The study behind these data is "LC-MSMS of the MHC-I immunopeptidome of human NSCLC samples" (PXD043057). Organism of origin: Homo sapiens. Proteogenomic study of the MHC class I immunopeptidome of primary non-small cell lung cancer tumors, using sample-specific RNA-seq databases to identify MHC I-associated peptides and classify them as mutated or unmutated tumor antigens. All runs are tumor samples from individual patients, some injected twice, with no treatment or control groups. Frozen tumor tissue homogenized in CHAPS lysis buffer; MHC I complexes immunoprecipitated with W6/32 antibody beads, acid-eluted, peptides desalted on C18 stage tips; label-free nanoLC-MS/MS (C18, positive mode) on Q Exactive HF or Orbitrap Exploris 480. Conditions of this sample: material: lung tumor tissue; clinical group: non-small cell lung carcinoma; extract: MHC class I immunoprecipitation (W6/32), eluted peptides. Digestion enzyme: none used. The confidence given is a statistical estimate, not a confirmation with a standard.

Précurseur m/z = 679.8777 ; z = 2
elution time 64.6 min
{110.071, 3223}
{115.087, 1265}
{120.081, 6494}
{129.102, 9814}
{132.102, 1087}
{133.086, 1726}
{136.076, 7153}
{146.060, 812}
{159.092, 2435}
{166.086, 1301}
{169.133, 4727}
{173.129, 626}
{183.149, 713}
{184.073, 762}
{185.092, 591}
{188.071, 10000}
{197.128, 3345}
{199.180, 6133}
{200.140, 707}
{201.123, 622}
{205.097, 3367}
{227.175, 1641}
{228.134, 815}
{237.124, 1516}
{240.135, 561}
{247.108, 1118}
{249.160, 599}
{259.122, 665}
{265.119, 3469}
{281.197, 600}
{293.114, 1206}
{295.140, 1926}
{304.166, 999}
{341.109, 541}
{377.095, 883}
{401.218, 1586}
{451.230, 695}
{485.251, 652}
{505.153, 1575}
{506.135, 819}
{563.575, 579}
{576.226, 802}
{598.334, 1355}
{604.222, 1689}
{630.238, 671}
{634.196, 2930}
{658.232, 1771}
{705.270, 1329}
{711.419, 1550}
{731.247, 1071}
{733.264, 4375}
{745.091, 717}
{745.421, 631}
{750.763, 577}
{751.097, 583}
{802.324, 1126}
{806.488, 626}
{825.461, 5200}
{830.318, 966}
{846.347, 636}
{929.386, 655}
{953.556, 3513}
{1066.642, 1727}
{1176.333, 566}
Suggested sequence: EYLKNIIYRF
Confidence: 99%
Other possibilities: none
Elemental formula: C66H99N15O16; Mass error: +1.0 ppm; Matched intensity: 27%; Protein: GRIP and coiled-coil domain-containing protein 1 (GCC1, Q96CN9); Location: 721-730; Observed mass: 1357.741 Da
Peak identities: y1 (166.086), y3 (485.251), y4 (598.334), y5 (711.419), y6 (825.461), y7 (953.556), y8 (1066.642), b2 (293.114), a2 (265.119), immonium F (120.081), immonium Y (136.076)